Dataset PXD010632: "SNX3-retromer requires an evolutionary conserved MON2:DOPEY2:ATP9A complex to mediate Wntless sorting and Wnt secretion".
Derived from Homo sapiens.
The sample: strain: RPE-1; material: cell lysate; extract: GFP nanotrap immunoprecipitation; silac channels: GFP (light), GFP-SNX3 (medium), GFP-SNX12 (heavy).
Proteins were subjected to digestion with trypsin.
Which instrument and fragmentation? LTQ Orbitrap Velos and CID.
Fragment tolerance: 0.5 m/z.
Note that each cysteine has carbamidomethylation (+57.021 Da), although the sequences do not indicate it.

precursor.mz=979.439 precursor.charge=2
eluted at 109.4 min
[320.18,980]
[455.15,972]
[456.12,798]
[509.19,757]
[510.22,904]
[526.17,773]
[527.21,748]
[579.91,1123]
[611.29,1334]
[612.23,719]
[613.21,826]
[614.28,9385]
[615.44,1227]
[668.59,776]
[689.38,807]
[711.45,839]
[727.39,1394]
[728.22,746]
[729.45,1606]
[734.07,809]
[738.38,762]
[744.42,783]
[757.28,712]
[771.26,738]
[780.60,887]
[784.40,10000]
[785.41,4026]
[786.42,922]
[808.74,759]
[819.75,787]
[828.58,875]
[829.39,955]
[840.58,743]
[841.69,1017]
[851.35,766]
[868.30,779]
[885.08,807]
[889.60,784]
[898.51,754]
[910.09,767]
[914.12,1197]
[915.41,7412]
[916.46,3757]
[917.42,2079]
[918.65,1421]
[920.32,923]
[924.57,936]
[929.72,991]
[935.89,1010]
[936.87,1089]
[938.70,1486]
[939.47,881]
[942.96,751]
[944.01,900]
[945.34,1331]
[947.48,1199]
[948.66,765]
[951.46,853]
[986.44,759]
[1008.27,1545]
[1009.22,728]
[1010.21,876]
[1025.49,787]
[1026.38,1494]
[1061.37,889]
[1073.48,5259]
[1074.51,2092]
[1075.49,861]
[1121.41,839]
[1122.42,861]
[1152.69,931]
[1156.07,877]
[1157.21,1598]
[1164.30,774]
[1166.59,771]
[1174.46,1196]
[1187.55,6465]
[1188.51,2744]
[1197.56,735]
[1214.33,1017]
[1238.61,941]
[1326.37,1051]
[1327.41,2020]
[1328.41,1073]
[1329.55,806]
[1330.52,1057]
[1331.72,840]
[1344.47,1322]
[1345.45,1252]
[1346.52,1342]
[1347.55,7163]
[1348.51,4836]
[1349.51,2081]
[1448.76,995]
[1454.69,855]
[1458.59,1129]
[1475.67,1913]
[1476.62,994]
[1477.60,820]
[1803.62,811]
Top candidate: FGDYQCNSAMGISQMLK(+8), probability 99%
PTMs: a heavy SILAC label on K17; Molecular formula: C76[13C]6H128N20[15N]2O27S3; Calculated mass: 1956.8623 Da; Backbone bonds with an ion: 11 of 16; Protein match: Arginine--tRNA ligase, cytoplasmic (RARS1, P54136); Organism: Homo sapiens; Observed mass: 1956.863 Da; Order not fixed by the main ion series: F1-D3, S13-L16
Fragment annotation:
* 320.18 = b(3)
* 455.15 = a(4)
* 509.19 = y(4)-18
* 510.22 = y(4)-17
* 611.29 = b(5)
* 614.28 = y(5)
* 615.44 = y(5) isotope
* 727.39 = y(6)
* 728.22 = y(6) isotope
* 738.38 = y(13)^2
* 771.26 = b(6)
* 784.40 = y(7)
* 785.41 = y(7) isotope
* 819.75 = y(14)^2
* 898.51 = y(8)-17
* 915.41 = y(8)
* 916.46 = y(8) isotope
* 986.44 = y(9)
* 1026.38 = b(9)-17
* 1073.48 = y(10)
* 1074.51 = y(10) isotope
* 1174.46 = b(10)
* 1187.55 = y(11)
* 1188.51 = y(11) isotope
* 1214.33 = b(11)-17
* 1327.41 = b(12)-17
* 1328.41 = b(12)-17 isotope
* 1330.52 = y(12)-17
* 1331.72 = y(12)-17 isotope
* 1344.47 = b(12)
* 1345.45 = b(12) isotope
* 1347.55 = y(12)
* 1348.51 = y(12) isotope
* 1458.59 = y(13)-17
* 1475.67 = y(13)
* 1476.62 = y(13) isotope
* 1803.62 = b(16)